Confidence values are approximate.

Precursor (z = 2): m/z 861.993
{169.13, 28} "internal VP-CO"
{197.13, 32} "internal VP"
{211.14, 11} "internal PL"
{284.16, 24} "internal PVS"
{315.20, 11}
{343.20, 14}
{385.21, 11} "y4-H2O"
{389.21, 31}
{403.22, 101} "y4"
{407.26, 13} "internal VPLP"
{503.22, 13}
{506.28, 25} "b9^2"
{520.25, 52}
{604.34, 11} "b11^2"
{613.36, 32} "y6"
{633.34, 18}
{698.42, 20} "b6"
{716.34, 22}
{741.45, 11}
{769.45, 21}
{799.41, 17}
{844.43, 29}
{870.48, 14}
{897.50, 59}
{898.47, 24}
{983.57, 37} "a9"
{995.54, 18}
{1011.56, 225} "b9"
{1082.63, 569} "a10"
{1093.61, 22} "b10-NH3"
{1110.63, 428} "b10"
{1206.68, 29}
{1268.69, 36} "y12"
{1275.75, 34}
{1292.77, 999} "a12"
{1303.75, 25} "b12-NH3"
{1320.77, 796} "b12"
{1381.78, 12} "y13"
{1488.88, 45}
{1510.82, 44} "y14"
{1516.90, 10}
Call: LVEISRAQNVPLPVST (99%)
Calculated monoisotopic mass: 1721.9676 Da
Intensity explained: 88%
Bonds covered: 8 of 15
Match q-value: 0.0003
Protein match: Alpha-2-HS-glycoprotein (Ahsg, P29699)
Protein positions: 182-197
Neutral mass: 1721.971 Da
Order taken from the database: L1-V2, S5-R6, A7-N9, P13-T16

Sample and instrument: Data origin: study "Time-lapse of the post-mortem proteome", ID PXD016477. Species of origin: Mus musculus. The sample: strain: CBB6F1; material: mandible (dentary); genotype: wild type; treatment: post-mortem at 21 °C; time: 24 h post-mortem. The protease used was trypsin. Which instrument? Q Exactive.